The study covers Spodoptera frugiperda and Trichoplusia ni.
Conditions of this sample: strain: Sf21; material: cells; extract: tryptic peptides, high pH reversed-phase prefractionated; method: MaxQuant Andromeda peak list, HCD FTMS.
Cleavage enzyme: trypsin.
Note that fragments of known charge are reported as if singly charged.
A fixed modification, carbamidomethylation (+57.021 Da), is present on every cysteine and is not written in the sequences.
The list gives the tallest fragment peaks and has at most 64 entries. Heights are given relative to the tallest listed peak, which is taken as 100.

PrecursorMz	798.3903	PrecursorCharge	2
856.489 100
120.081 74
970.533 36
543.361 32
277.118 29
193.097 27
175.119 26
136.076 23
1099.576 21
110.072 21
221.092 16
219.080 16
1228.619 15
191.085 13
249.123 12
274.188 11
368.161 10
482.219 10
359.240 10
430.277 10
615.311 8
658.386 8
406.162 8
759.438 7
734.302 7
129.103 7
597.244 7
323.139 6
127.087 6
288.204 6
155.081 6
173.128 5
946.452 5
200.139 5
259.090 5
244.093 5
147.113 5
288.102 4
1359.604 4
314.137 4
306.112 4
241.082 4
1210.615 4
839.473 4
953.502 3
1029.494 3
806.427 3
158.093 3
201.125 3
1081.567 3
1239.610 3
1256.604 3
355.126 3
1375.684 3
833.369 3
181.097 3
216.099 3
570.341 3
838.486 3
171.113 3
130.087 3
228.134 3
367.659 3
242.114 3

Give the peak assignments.
y1 +R 175.119
y2 +L 288.204
y3 +A 359.240
y4 +A 430.277
y5 +L 543.361
y6 +D 658.386
y7 +T 759.438
y8 +P 856.489
y9 +N 970.533
y10 +E 1099.576
y11 +E 1228.619
y12 +F 1375.684
b2 +GY 221.092
b3 +F 368.161
y1-17 158.093
y8-18 838.486
y9-17 953.502
y10-18 1081.567
y11-18 1210.615
a2 193.097
int(EN-28) 216.099
int(EN) 244.093
int(FE-28) 249.123
int(FE) 277.118
int(PTD) 314.137
int(FEE) 406.162
imm. F 120.081
imm. Y 136.076

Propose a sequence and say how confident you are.
GYFEENPTDLAALR
Chance of being right: 99%

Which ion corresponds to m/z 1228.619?
m/z 1228.619 is due to y11, that is, the last 11 residues (EENPTDLAALR), charge 1+.

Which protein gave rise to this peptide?
RNA helicase (SFRICE_001764, A0A2H1VFH9, Spodoptera frugiperda), residues 465 to 478 (other genes whose proteins hold it: 2).

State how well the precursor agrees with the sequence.
Using the theoretical m/z of 798.3886, one obtains an error of +2.1 ppm.